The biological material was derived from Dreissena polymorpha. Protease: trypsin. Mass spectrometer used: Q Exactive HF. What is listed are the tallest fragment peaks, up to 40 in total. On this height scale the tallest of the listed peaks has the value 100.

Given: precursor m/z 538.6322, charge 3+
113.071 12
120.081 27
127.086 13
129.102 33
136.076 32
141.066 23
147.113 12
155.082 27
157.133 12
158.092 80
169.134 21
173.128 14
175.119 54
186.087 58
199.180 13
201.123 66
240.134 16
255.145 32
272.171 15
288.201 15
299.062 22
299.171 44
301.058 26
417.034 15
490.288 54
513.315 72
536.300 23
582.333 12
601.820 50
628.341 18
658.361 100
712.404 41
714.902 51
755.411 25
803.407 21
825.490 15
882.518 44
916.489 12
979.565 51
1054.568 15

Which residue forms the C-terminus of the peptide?
Arginine, written R.

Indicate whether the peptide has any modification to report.
Yes, the peptide is modified: deamidation on N10.

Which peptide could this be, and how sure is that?
NAILMSLSRN[Deamidated]GLAPR
Conf.: secure
Runners-up: none in contention

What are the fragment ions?
175.119 (y1) | 272.171 (y2) | 513.315 (y5) | 628.341 (y6) | 536.300 (y10++) | 601.820 (y11++) | 658.361 (y12++) | 714.902 (y13++) | 186.087 (b2) | 299.171 (b3) | 255.145 (y2-NH3) | 1054.568 (y10-NH3) | 158.092 (a2) | 173.128 (internal SL-CO) | 201.123 (internal SL)

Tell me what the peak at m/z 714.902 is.
The ion y13++ accounts for m/z 714.902: the last 13 residues (ILMSLSRNGLAPR), charge 2+.

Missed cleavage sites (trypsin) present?
1, located after R9.

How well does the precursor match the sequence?
The m/z should be 538.6312 in theory, so the error is +1.8 ppm.

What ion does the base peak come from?
m/z: 658.361 | Ion: y12++ | Description: the last 12 residues (LMSLSRNGLAPR), charge 2+